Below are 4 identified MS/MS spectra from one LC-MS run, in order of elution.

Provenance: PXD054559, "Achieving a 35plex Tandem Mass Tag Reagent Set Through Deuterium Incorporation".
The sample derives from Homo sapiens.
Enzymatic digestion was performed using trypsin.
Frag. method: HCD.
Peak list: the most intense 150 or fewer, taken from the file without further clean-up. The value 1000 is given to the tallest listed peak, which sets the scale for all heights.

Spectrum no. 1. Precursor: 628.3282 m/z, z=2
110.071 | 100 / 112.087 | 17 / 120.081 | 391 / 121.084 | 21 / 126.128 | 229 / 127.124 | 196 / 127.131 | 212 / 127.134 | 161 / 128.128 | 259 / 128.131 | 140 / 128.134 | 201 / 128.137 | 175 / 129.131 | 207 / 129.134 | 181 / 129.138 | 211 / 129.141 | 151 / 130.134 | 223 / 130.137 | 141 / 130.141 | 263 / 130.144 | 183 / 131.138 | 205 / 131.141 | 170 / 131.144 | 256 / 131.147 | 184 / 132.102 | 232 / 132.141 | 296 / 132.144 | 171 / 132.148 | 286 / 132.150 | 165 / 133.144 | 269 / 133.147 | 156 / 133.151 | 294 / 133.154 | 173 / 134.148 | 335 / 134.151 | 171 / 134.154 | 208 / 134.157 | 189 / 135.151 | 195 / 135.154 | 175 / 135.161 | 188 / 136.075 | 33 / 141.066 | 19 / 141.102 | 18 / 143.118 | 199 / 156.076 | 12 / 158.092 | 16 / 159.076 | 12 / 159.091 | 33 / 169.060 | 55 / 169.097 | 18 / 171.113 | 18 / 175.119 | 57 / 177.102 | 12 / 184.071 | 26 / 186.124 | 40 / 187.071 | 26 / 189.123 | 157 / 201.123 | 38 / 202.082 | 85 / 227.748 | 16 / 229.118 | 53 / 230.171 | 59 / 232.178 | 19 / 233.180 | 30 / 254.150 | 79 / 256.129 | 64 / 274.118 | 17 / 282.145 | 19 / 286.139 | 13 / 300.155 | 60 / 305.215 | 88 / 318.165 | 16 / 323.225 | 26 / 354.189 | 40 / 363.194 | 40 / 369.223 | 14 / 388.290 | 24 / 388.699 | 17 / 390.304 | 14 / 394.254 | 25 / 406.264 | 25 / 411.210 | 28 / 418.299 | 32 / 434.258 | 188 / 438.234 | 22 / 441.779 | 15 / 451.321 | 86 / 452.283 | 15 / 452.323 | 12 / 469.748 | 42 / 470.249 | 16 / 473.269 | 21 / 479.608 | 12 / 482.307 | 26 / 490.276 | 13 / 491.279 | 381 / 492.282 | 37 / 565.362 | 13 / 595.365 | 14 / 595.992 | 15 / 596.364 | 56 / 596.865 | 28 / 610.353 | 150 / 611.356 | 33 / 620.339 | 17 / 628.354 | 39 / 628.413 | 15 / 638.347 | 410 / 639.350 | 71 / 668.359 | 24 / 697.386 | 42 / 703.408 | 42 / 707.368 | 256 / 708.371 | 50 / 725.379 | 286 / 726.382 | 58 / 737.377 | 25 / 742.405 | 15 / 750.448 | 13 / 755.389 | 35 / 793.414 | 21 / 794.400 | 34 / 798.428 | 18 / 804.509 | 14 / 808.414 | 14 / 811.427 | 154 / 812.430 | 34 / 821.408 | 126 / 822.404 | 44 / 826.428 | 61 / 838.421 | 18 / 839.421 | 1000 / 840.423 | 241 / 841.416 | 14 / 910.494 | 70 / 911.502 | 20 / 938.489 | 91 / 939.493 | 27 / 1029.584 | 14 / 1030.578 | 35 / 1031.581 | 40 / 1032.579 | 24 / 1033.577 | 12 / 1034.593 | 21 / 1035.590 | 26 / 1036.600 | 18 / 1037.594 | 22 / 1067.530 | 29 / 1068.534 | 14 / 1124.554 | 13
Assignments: 189.123 y2+ +GI, 318.165 y3+ +E, 434.258 b1+ +[TMTpro]-E, 491.279 b2+ +G, 638.347 b3+ +F, 725.379 b4+ +S, 839.421 b5+ +N, 938.489 b6+ +V, 1067.530 b7+ +E, 1124.554 b8+ +G, 171.113 y2-H2O+, 300.155 y3-H2O+, 473.269 b2-H2O+, 620.339 b3-H2O+, 707.368 b4-H2O+, 821.408 b5-H2O+, 406.264 a1+, 610.353 a3+, 697.386 a4+, 811.427 a5+, 910.494 a6+, 159.076 EG-CO internal, 169.060 EG-H2O internal, 184.071 SN-H2O internal, 187.071 EG internal, 201.123 VE-CO internal, 202.082 SN internal, 229.118 VE internal, 286.139 VEG internal, 120.081 imm F, 305.215 intact tag, 126.128 tag reporter, 127.124 tag reporter, 127.131 tag reporter, 127.134 tag reporter, 128.128 tag reporter, 128.131 tag reporter, 128.134 tag reporter, 128.137 tag reporter, 129.131 tag reporter, 129.134 tag reporter, 129.138 tag reporter, 129.141 tag reporter, 130.134 tag reporter, 130.137 tag reporter, 130.141 tag reporter, 130.144 tag reporter, 131.138 tag reporter, 131.141 tag reporter, 131.144 tag reporter, 131.147 tag reporter, 132.141 tag reporter, 132.144 tag reporter, 132.148 tag reporter, 132.150 tag reporter, 133.144 tag reporter, 133.147 tag reporter, 133.151 tag reporter, 133.154 tag reporter, 134.148 tag reporter, 134.151 tag reporter, 134.154 tag reporter, 134.157 tag reporter, 135.151 tag reporter, 135.154 tag reporter, 135.161 tag reporter, 121.084 imm F 13C, 492.282 b2+ 13C, 611.356 a3+ 13C, 639.350 b3+ 13C, 708.371 b4-H2O+ 13C, 726.382 b4+ 13C, 812.430 a5+ 13C, 840.423 b5+ 13C, 911.502 a6+ 13C, 939.493 b6+ 13C, 1068.534 b7+ 13C
Suggested sequence: [TMTpro]-EGFSNVEGI, 99%

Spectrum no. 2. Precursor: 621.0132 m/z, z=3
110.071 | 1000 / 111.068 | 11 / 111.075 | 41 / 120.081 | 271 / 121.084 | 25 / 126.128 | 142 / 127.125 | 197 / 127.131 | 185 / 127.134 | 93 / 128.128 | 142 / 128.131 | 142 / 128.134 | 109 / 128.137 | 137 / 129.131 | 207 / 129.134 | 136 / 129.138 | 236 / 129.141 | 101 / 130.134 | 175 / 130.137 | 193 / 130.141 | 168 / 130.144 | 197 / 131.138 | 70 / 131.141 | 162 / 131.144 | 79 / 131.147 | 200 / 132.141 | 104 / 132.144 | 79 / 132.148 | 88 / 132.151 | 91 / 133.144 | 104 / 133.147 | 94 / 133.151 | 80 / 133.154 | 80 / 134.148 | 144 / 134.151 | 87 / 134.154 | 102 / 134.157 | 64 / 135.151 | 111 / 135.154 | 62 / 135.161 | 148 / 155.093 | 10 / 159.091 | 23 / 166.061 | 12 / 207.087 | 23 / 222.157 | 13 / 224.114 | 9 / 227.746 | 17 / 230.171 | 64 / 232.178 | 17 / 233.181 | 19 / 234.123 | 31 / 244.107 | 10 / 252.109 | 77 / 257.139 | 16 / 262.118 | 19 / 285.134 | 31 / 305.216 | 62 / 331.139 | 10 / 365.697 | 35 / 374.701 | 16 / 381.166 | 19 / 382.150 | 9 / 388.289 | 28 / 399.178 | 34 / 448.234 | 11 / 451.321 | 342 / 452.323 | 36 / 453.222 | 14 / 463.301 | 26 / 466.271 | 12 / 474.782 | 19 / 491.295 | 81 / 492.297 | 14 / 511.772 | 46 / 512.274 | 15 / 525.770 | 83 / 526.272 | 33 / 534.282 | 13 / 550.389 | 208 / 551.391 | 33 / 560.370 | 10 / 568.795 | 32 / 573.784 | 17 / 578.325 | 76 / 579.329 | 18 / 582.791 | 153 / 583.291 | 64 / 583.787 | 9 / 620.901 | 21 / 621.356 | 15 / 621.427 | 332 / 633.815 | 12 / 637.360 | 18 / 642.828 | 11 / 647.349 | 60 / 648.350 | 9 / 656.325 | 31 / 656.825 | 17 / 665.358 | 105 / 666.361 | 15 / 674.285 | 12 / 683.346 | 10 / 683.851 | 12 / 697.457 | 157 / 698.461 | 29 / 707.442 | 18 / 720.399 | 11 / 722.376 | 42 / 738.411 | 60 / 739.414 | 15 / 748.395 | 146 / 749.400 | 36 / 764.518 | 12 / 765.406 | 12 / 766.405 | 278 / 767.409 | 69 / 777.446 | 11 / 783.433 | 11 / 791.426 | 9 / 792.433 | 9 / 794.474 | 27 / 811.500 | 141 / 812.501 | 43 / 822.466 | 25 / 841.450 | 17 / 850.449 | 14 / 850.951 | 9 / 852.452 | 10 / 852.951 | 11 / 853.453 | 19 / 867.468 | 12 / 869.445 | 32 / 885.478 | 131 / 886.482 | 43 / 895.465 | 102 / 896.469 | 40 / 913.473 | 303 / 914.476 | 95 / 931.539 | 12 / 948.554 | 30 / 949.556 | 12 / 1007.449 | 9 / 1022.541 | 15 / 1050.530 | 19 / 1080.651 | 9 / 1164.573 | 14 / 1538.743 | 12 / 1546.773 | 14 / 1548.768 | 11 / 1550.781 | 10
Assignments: 451.321 y1+ +K[TMTpro], 550.389 y2+ +V, 697.457 y3+ +F, 811.500 y4+ +N, 948.554 y5+ +H, 474.782 y5++, 491.295 b1+ +[TMTpro]-W, 578.325 b2+ +S, 665.358 b3+ +S, 766.405 b4+ +T, 913.473 b5+ +F, 1050.530 b6+ +H, 525.770 b6++, 1164.573 b7+ +N, 582.791 b7++, 656.325 b8++ +F, 794.474 y4-NH3+, 931.539 y5-NH3+, 466.271 y5-NH3++, 647.349 b3-H2O+, 748.395 b4-H2O+, 895.465 b5-H2O+, 573.784 b7-H2O++, 463.301 a1+, 637.360 a3+, 738.411 a4+, 885.478 a5+, 1022.541 a6+, 224.114 HN-CO internal, 234.123 NF-CO internal, 252.109 HN internal, 257.139 FH-CO internal, 262.118 NF internal, 285.134 FH internal, 399.178 FHN internal, 110.071 imm H, 120.081 imm F, 159.091 imm W, 305.216 intact tag, 126.128 tag reporter, 127.125 tag reporter, 127.131 tag reporter, 127.134 tag reporter, 128.128 tag reporter, 128.131 tag reporter, 128.134 tag reporter, 128.137 tag reporter, 129.131 tag reporter, 129.134 tag reporter, 129.138 tag reporter, 129.141 tag reporter, 130.134 tag reporter, 130.137 tag reporter, 130.141 tag reporter, 130.144 tag reporter, 131.138 tag reporter, 131.141 tag reporter, 131.144 tag reporter, 131.147 tag reporter, 132.141 tag reporter, 132.144 tag reporter, 132.148 tag reporter, 132.151 tag reporter, 133.144 tag reporter, 133.147 tag reporter, 133.151 tag reporter, 133.154 tag reporter, 134.148 tag reporter, 134.151 tag reporter, 134.154 tag reporter, 134.157 tag reporter, 135.151 tag reporter, 135.154 tag reporter, 135.161 tag reporter, 111.075 imm H 13C, 121.084 imm F 13C, 452.323 y1+ 13C, 492.297 b1+ 13C, 526.272 b6++ 13C, 551.391 y2+ 13C, 579.329 b2+ 13C, 583.291 b7++ 13C, 583.787 b7++ 13C2, 648.350 b3-H2O+ 13C, 656.825 b8++ 13C, 666.361 b3+ 13C, 698.461 y3+ 13C, 739.414 a4+ 13C, 749.400 b4-H2O+ 13C, 767.409 b4+ 13C, 812.501 y4+ 13C, 886.482 a5+ 13C, 896.469 b5-H2O+ 13C, 914.476 b5+ 13C, 949.556 y5+ 13C
Suggested sequence: [TMTpro]-WSSTFHNFVK[TMTpro], 99%

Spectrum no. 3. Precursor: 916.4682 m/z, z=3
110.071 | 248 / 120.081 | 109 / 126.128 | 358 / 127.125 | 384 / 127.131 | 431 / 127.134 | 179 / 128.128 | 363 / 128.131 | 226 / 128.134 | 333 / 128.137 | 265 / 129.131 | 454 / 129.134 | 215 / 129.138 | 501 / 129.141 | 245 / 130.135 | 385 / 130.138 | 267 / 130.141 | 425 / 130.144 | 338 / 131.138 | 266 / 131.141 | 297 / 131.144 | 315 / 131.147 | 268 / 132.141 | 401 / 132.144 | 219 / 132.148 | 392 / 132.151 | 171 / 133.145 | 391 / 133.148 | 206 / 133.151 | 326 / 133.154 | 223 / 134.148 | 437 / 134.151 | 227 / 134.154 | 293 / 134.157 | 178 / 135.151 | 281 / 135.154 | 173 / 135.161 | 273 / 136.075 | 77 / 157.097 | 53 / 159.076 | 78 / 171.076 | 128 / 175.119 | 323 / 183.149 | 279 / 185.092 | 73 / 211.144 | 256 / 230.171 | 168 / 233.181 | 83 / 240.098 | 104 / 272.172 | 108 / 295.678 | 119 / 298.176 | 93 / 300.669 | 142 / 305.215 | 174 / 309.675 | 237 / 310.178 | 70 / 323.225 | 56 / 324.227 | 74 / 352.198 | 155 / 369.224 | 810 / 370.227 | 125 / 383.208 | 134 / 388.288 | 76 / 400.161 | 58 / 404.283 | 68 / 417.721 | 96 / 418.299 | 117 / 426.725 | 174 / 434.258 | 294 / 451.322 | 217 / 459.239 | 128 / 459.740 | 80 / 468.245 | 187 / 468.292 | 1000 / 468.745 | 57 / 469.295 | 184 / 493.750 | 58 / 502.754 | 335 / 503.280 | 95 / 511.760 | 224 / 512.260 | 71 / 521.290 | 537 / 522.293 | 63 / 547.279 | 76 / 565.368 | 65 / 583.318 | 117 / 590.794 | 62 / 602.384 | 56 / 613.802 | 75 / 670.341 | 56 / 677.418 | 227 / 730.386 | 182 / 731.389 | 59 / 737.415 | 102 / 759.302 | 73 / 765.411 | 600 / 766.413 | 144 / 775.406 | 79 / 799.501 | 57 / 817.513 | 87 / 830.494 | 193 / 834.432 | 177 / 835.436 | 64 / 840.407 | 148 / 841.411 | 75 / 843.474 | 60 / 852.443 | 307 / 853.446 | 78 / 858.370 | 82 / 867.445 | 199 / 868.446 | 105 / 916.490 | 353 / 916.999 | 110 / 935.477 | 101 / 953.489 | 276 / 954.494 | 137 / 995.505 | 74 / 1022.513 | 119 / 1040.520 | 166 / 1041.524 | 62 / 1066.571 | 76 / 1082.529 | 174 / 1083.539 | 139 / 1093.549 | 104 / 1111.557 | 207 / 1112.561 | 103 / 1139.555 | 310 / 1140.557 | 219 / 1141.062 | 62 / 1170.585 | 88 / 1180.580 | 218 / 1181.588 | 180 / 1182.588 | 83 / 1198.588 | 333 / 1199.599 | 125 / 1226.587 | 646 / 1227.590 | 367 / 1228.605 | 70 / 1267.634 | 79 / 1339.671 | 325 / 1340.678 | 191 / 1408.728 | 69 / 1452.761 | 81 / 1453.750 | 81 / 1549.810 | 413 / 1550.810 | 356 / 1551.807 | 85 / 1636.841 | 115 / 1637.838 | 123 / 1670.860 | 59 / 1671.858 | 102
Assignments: 175.119 y1+ +R, 272.172 y2+ +P, 369.224 y3+ +P, 468.292 y4+ +V, 583.318 y5+ +D, 730.386 y6+ +F, 867.445 y7+ +H, 995.505 y8+ +Q, 1082.529 y9+ +S, 1139.555 y10+ +G, 1226.587 y11+ +S, 613.802 y11++, 1339.671 y12+ +L, 670.341 y12++, 1452.761 y13+ +L, 1549.810 y14+ +P, 775.406 y14++, 1636.841 y15+ +S, 434.258 b1+ +[TMTpro]-E, 521.290 b2+ +S, 765.411 b4+ +PF, 852.443 b5+ +S, 953.489 b6+ +T, 1040.520 b7+ +S, 1111.557 b8+ +A, 1198.588 b9+ +S, 1408.728 b11+ +PL, 352.198 y3-NH3+, 503.280 b2-H2O+, 834.432 b5-H2O+, 935.477 b6-H2O+, 1022.513 b7-H2O+, 1093.549 b8-H2O+, 1180.580 b9-H2O+, 737.415 a4+, 157.097 SP-CO internal, 159.076 SA internal, 183.149 PL-CO internal, 185.092 SP internal, 211.144 PL internal, 298.176 SPL internal, 324.227 PLL internal, 400.161 HFD internal, 110.071 imm H, 120.081 imm F, 305.215 intact tag, 126.128 tag reporter, 127.125 tag reporter, 127.131 tag reporter, 127.134 tag reporter, 128.128 tag reporter, 128.131 tag reporter, 128.134 tag reporter, 128.137 tag reporter, 129.131 tag reporter, 129.134 tag reporter, 129.138 tag reporter, 129.141 tag reporter, 130.135 tag reporter, 130.138 tag reporter, 130.141 tag reporter, 130.144 tag reporter, 131.138 tag reporter, 131.141 tag reporter, 131.144 tag reporter, 131.147 tag reporter, 132.141 tag reporter, 132.144 tag reporter, 132.148 tag reporter, 132.151 tag reporter, 133.145 tag reporter, 133.148 tag reporter, 133.151 tag reporter, 133.154 tag reporter, 134.148 tag reporter, 134.151 tag reporter, 134.154 tag reporter, 134.157 tag reporter, 135.151 tag reporter, 135.154 tag reporter, 135.161 tag reporter, 370.227 y3+ 13C, 469.295 y4+ 13C, 522.293 b2+ 13C, 731.389 y6+ 13C, 766.413 b4+ 13C, 835.436 b5-H2O+ 13C, 853.446 b5+ 13C, 868.446 y7+ 13C, 954.494 b6+ 13C, 1041.524 b7+ 13C, 1083.539 y9+ 13C, 1112.561 b8+ 13C, 1140.557 y10+ 13C, 1181.588 b9-H2O+ 13C, 1182.588 b9-H2O+ 13C2, 1199.599 b9+ 13C, 1227.590 y11+ 13C, 1340.678 y12+ 13C, 1550.810 y14+ 13C, 1551.807 y14+ 13C2, 1637.838 y15+ 13C
Suggested sequence: [TMTpro]-ESPFSTSASPLLSGSQHFDVPPR, 99%

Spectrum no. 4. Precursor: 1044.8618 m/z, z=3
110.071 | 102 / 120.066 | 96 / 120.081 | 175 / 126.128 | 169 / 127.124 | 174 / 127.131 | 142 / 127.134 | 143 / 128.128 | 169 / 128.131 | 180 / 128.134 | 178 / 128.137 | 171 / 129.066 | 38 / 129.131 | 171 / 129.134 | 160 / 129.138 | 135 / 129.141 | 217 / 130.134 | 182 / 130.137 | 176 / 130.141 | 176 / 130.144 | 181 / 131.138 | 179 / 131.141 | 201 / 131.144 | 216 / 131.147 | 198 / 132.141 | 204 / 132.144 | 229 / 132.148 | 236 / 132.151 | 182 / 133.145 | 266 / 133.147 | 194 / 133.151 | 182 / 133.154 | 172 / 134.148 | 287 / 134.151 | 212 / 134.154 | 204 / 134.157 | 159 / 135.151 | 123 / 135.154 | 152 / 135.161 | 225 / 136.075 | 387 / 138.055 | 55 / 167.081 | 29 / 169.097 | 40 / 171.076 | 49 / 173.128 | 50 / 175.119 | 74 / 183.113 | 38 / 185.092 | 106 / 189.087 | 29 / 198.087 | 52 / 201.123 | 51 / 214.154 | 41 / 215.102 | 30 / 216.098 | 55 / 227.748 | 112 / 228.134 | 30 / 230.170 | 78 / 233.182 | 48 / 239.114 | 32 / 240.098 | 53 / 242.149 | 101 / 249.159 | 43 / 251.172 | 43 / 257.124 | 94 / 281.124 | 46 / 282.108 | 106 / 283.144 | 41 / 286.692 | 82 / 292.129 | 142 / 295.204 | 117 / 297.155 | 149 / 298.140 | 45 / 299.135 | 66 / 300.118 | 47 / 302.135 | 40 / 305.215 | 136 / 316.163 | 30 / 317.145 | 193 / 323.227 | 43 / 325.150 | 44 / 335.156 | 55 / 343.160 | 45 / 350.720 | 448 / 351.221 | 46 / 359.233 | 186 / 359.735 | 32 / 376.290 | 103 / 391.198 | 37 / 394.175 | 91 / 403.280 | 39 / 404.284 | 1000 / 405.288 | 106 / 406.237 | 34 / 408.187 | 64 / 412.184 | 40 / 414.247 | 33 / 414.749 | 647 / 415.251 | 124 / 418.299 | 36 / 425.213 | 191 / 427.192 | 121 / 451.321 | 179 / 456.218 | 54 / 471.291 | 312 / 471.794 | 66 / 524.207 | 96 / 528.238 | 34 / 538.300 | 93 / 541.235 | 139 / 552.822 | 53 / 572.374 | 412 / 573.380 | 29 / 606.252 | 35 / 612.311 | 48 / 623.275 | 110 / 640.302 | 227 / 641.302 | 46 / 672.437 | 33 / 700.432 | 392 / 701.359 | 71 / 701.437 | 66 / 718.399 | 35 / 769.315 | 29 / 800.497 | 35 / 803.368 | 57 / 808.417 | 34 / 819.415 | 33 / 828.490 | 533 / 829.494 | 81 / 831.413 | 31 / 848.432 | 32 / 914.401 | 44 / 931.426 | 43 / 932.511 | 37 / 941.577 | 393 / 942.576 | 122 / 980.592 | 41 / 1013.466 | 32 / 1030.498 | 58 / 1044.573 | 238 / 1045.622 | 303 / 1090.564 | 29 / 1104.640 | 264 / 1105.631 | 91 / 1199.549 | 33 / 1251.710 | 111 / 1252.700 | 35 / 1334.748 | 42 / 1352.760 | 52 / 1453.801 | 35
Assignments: 120.066 y1+ +T, 335.156 y3+ +QS, 404.284 b1+ +[TMTpro]-V, 572.374 b3+ +PA, 700.432 b4+ +Q, 828.490 b5+ +Q, 941.577 b6+ +L, 1104.640 b7+ +Y, 1251.710 b8+ +F, 1352.760 b9+ +T, 1453.801 b10+ +T, 189.087 y2-H2O+, 317.145 y3-H2O+, 1334.748 b9-H2O+, 376.290 a1+, 672.437 a4+, 800.497 a5+, 281.124 PSN-H2O internal, 297.155 PAQ internal, 299.135 PSN internal, 302.135 VDS internal, 343.160 QVD internal, 391.198 VYQ internal, 425.213 PAQQ internal, 427.192 PSNQ internal, 456.218 NQNV internal, 538.300 PAQQL internal, 541.235 PSNQN internal, 640.302 PSNQNV internal, 701.359 PAQQLY internal, 120.081 imm F, 136.075 imm Y, 305.215 intact tag, 126.128 tag reporter, 127.124 tag reporter, 127.131 tag reporter, 127.134 tag reporter, 128.128 tag reporter, 128.131 tag reporter, 128.134 tag reporter, 128.137 tag reporter, 129.131 tag reporter, 129.134 tag reporter, 129.138 tag reporter, 129.141 tag reporter, 130.134 tag reporter, 130.137 tag reporter, 130.141 tag reporter, 130.144 tag reporter, 131.138 tag reporter, 131.141 tag reporter, 131.144 tag reporter, 131.147 tag reporter, 132.141 tag reporter, 132.144 tag reporter, 132.148 tag reporter, 132.151 tag reporter, 133.145 tag reporter, 133.147 tag reporter, 133.151 tag reporter, 133.154 tag reporter, 134.148 tag reporter, 134.151 tag reporter, 134.154 tag reporter, 134.157 tag reporter, 135.151 tag reporter, 135.154 tag reporter, 135.161 tag reporter, 405.288 b1+ 13C, 573.380 b3+ 13C, 641.302 PSNQNV internal 13C, 701.437 b4+ 13C, 829.494 b5+ 13C, 942.576 b6+ 13C
Suggested sequence: [TMTpro]-VPAQQLYFTTPSNQNVYQVDSLQST, 90%